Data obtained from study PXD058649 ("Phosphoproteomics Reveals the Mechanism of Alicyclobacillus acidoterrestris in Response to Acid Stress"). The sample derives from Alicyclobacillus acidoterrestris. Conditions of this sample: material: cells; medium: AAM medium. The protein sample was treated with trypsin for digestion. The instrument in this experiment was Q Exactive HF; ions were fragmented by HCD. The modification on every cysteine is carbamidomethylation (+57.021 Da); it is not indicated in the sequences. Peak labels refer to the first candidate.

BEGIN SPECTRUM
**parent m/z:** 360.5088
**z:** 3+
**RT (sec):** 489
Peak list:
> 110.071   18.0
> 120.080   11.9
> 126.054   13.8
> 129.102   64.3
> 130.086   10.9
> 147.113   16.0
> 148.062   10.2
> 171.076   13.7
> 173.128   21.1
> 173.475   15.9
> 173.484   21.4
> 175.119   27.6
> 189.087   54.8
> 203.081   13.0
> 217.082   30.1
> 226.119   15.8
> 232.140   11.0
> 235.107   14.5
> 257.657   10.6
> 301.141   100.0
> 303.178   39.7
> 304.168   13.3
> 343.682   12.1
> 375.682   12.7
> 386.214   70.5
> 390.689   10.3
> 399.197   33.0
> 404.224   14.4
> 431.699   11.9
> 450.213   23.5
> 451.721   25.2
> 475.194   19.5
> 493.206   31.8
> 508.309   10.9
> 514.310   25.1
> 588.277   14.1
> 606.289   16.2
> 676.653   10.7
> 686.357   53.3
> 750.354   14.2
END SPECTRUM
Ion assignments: 173.128 is a2; 175.119 is y1; 232.140 is y2; 303.178 is y3; 343.682 is y7-CH4SO++; 375.682 is y7++; 386.214 is y4-CH4SO; 450.213 is y4; 514.310 is y5-CH4SO; 686.357 is y7-CH4SO; 750.354 is y7
Best hit: ISEGDKM[Oxidation]AGR
ID confidence: firm
Elemental formula: C42H74N14O17S; Calculated mass: 1078.5077 Da; Explained intensity: 32%; Backbone bonds with an ion: 5 of 9; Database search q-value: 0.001; Taxon: Alicyclobacillus acidoterrestris; Observed mass: 1078.505 Da